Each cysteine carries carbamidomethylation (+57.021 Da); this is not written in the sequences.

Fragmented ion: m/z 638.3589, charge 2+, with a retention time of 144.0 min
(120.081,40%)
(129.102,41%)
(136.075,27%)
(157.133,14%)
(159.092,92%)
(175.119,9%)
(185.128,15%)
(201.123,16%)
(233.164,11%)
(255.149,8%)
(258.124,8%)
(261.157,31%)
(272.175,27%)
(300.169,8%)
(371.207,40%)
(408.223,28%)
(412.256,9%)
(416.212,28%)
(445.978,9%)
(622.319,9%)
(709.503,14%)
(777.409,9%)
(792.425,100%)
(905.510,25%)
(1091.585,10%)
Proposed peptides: {"IAWLGIDVFNK": 0.99}
Chemical formula: C62H94N14O15; Precursor mass error: +0.7 ppm; Matched intensity: 78%; From protein: D-3-phosphoglycerate dehydrogenase (serA, B9L9K8); Location: 250-260
What each peak is:
  261.157 y2
  408.223 y3
  622.319 y5
  792.425 y7
  905.510 y8
  1091.585 y9
  185.128 b2
  371.207 b3
  129.102 y1-18
  157.133 a2
  258.124 int(AW)
  272.175 int(WL-28)
  300.169 int(WL)
  120.081 F immonium
  159.092 W immonium

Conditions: Organism: Nautilia sp. PV-1. Sample conditions: strain: PV-1; material: cells; genome: NZ_CP026530. The peptides result from digestion with trypsin. Mass spectrometer: Q Exactive HF.